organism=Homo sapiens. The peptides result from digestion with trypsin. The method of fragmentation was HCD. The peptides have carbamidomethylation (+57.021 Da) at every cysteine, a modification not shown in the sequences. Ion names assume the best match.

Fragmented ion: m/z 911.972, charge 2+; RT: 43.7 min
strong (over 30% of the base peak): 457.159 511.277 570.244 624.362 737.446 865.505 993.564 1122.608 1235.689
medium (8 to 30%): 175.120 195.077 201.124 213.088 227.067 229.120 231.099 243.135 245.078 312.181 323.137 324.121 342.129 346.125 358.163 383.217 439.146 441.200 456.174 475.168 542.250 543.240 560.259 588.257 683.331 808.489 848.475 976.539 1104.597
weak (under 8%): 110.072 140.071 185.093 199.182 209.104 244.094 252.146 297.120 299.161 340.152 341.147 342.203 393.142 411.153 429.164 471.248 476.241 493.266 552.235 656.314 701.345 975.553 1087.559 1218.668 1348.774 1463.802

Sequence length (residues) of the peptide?
Peptide length = 16 residues.

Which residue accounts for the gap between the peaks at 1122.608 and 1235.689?
The interval measures 113.081 and matches leucine or isoleucine (L/I), residue mass 113.084.

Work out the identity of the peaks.
ion	m/z
y1	175.12
y2	312.18
y3	383.22
y4	511.28
y5	624.36
y6	737.45
y7	808.49
y8	865.51
y9	993.56
y10	1122.61
y11	1235.69
y12	1348.77
y13	1463.80
b2	231.10
b4	475.17
b5	588.26
b6	701.35
y4-H2O	493.27
y8-NH3	848.48
y9-NH3	976.54
y10-H2O	1104.60
y11-NH3	1218.67
b2-H2O	213.09
b3-H2O	342.13
b4-H2O	457.16
b5-H2O	570.24
b6-H2O	683.33
a5	560.26
DL-CO internal	201.12
AH internal	209.10
DL internal	229.12
IE internal	243.14
Q(+0.98)D internal	245.08
DLI internal	342.20
TQ(+0.98)D internal	346.13
Q(+0.98)DL internal	358.16
Q(+0.98)DLI internal	471.25
imm(H)	110.07

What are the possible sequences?
ETQ(+0.98)DLIEQGALLQAHR 0.99

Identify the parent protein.
Exocyst complex component 3 (EXOC3, O60645), residues 128 to 143.

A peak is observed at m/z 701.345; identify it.
You are looking at b6 at m/z 701.345, which corresponds to the first 6 residues (ETQDLI), charge 1+.

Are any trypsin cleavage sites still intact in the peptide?
Zero missed sites.

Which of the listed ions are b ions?
b2, b4, b5 and b6.